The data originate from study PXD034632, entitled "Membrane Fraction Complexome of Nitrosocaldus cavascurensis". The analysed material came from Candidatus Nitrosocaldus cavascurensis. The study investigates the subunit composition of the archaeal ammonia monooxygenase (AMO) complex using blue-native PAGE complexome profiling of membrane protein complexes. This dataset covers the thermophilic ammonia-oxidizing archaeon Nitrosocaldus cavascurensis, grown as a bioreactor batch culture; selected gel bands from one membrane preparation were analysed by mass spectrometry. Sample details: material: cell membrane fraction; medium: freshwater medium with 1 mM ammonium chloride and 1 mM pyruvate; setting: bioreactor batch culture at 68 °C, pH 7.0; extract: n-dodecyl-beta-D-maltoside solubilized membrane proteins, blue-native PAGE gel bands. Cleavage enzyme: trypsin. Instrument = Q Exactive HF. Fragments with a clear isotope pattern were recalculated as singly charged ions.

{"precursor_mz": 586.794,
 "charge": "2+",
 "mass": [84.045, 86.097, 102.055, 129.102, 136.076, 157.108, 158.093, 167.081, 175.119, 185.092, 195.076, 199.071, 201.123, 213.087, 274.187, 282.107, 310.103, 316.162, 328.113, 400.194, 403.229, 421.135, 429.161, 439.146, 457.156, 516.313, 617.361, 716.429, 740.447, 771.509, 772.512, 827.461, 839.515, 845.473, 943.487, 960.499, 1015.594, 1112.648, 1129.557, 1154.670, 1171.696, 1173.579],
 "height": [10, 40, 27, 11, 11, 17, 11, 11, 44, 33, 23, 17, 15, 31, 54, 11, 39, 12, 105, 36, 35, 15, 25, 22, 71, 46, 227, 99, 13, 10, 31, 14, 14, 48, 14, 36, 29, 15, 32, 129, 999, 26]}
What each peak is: 175.119 (y1 +R); 274.187 (y2 +V); 403.229 (y3 +E); 516.313 (y4 +I); 617.361 (y5 +T); 716.429 (y6 +V); 845.473 (y7 +E); 960.499 (y8 +D); 213.087 (b2 +[+26.0157]-EG); 328.113 (b3 +D); 457.156 (b4 +E); 157.108 (y1-H2O); 158.093 (y1-NH3); 827.461 (y7-H2O); 195.076 (b2-H2O); 310.103 (b3-H2O); 439.146 (b4-H2O); 185.092 (a2); 429.161 (a4); 84.045 (immonium E-H2O); 86.097 (immonium L/I); 102.055 (immonium E)
Putative IDs:
1. [+26.0157]-EGDEVTIEVR (confidence 80%)